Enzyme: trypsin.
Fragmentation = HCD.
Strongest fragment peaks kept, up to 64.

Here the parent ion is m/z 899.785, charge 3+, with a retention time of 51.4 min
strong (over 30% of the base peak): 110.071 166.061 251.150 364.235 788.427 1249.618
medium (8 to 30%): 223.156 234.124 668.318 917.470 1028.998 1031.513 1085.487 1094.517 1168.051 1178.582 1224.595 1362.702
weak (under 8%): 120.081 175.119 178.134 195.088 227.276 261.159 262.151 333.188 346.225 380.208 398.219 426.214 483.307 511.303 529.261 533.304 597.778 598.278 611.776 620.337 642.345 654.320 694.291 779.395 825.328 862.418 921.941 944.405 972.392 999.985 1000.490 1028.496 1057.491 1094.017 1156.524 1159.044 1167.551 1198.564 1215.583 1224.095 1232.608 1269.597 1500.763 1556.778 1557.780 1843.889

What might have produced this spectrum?
IHLFMGGVGNDGHIAFNEPASSLASR [0.99]

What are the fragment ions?
Imm-H (110.071); Imm-F (120.081); y1 (175.119); int. GH (195.088); a2 (223.156); b2 (251.150); int. LF (261.159); y2 (262.151); y3 (333.188); b3-H2O (346.225); b3 (364.235); int. HLF (398.219); a4 (483.307); b4 (511.303); int. HLFM (529.261); y5 (533.304); y6 (620.337); b5 (642.345); b13 2+ (668.318); y8 (788.427); y9 (917.470); y18 2+ (921.941); y20 2+ (999.985); y20 2+ isotope (1000.490); y21 2+ (1028.496); y21 2+ isotope (1028.998); y10 (1031.513); y22 2+ (1094.017); y22 2+ isotope (1094.517); y23-NH3 2+ (1159.044); y23 2+ (1167.551); y11 (1178.582); b12 (1198.564); y24-NH3 2+ (1215.583); y24 2+ (1224.095); y12 (1249.618); y13 (1362.702); y15 (1556.778); y15 isotope (1557.780)

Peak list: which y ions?
y1, y2, y3, y5, y6, y8, y9, y10, y11, y12, y13, y15, y18, y20, y21, y22, y23 and y24.

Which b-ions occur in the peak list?
b2, b3, b4, b5, b12 and b13.

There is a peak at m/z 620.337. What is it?
The peak at m/z 620.337 belongs to y6, i.e. the last 6 residues (SSLASR), charge 1+.